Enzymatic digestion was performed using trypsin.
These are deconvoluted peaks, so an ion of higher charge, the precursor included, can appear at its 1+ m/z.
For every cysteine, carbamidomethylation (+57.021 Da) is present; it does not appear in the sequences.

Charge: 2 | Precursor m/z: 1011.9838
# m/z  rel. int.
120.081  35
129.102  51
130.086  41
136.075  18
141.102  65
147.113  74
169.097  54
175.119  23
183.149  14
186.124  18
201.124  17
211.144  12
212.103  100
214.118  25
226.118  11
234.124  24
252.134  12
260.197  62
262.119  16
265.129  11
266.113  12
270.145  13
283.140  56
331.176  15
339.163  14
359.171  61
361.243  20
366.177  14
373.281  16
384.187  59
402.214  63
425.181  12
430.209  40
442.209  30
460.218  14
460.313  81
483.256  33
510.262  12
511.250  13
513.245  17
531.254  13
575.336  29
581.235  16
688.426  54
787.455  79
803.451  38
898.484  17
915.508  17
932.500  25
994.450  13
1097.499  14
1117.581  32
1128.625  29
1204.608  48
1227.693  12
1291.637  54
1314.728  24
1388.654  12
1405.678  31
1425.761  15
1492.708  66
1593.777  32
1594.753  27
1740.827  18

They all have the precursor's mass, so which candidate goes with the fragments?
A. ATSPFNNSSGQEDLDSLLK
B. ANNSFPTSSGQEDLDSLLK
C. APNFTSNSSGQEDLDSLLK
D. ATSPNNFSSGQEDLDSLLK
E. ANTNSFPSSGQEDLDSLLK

Option C, APNFTSNSSGQEDLDSLLK. Matches among the b and y ions: 12 for A, 11 for B, 18 for C, 11 for D and 11 for E.

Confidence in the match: 0.99
Ions assigned:
m/z 147.11: y1+
m/z 260.20: y2+
m/z 373.28: y3+
m/z 460.31: y4+
m/z 575.34: y5+
m/z 688.43: y6+
m/z 803.45: y7+
m/z 932.50: y8+
m/z 1117.58: y10+
m/z 1204.61: y11+
m/z 1291.64: y12+
m/z 1405.68: y13+
m/z 1492.71: y14+
m/z 1740.83: y16+
m/z 169.10: b2+
m/z 283.14: b3+
m/z 430.21: b4+
m/z 531.25: b5+
m/z 129.10: y1-H2O+
m/z 130.09: y1-NH3+
m/z 1388.65: y13-NH3+
m/z 265.13: b3-H2O+
m/z 266.11: b3-NH3+
m/z 513.25: b5-H2O+
m/z 141.10: a2+
m/z 402.21: a4+
m/z 201.12: internal SL
m/z 212.10: internal PN
m/z 234.12: internal NF-CO
m/z 262.12: internal NF
m/z 359.17: internal PNF
m/z 460.22: internal PNFT
m/z 120.08: imm(F)